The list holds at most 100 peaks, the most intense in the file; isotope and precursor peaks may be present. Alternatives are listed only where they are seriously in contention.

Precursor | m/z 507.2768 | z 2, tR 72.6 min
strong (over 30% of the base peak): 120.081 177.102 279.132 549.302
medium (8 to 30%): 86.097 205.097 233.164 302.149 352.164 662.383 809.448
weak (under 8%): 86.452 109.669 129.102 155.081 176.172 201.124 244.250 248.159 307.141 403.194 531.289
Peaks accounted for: 120.081: immonium F; 549.302: y(5); 177.102: a(2); 86.097: immonium L/I; 205.097: b(2); 352.164: b(3); 662.383: y(6); 302.149: PGF internal; 809.448: y(7); 248.159: y(2); 155.081: PG internal; 531.289: y(5)-H2O; 403.194: PGFT internal; 129.102: y(1)-H2O
Best hit: GFFLPGFTK, very high, 99%
Precursor mass error: +0.8 ppm
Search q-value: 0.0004
Precursor neutral mass: 1012.539 Da
Stretches of unproven order: G1-F2, P5-F7, T8-K9

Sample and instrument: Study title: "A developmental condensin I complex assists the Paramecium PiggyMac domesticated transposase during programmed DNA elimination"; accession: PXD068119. The sample is from Paramecium tetraurelia. The study asks how the Paramecium PiggyMac (Pgm) domesticated transposase and its PgmL partners are targeted during programmed DNA elimination. Proximity labelling proteomes of Pgm and PgmL4a revealed condensin I subunits, and immunoprecipitations of a developmental condensin tested its physical links to the cleavage machinery. Proteins were proteolysed with trypsin. Recorded on timsTOF Pro 2.